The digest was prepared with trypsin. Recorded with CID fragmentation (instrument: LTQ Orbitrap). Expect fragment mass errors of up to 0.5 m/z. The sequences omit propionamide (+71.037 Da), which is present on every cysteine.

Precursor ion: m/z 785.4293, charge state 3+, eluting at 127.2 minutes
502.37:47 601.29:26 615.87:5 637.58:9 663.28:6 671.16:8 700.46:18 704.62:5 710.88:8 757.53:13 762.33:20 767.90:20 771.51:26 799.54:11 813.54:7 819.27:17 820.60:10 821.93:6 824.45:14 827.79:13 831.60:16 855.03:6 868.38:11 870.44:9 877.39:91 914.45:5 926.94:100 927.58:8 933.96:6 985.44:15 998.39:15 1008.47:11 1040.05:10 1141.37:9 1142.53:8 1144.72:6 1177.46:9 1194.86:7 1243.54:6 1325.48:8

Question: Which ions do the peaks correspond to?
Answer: 502.37 y4 | 601.29 y5 | 700.46 y6 | 813.54 y7 | 914.45 y8 | 1243.54 y11 | 998.39 b9 | 663.28 b12²⁺ | 771.51 b14²⁺ | 827.79 b15²⁺ | 877.39 b16²⁺ | 926.94 b17²⁺ | 1040.05 b19²⁺ | 762.33 b14-H2O²⁺ | 868.38 b8-NH3 or b16-H2O²⁺

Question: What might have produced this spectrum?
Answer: {"IQNSAIEELITLDTLVVPEEK": 0.99}

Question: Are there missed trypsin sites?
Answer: No site was missed.